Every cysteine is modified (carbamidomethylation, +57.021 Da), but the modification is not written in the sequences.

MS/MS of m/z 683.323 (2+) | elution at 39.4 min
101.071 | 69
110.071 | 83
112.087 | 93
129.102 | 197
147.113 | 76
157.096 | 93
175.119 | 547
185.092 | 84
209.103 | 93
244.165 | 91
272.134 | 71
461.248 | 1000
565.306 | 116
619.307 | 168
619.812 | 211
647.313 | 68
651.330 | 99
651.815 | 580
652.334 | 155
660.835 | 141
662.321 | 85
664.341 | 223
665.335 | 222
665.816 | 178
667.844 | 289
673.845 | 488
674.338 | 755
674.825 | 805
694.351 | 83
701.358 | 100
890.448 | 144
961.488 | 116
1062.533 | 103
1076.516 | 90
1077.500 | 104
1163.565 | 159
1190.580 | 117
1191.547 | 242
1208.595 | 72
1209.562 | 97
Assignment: GAGSGDAREYLNR, 0.90
Molecular formula: C55H88N20O21; Share of listed intensity explained: 44%; Backbone bonds with an ion: 6 of 12; Order not shown by the fragments: G1-A2, G3-D6, A7-R8, Y10-L11
Fragment matches: y_1 = 175.119, y_4 = 565.306, y_5 = 694.351, y_7++ = 461.248, y_11++ = 619.307, b_11 = 1077.500, b_12 = 1191.547, y_2-NH3 = 272.134, y_9-NH3 = 1076.516, y_10-NH3 = 1163.565, a_2 = 101.071, p-NH3++ = 674.825, immonium R-NH3 = 112.087, y_11++ isotope = 619.812

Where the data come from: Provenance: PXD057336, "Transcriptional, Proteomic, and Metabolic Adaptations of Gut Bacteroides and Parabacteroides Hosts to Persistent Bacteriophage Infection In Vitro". Protein digestion was performed with trypsin. Instrument = Orbitrap Exploris 480; fragmentation = HCD.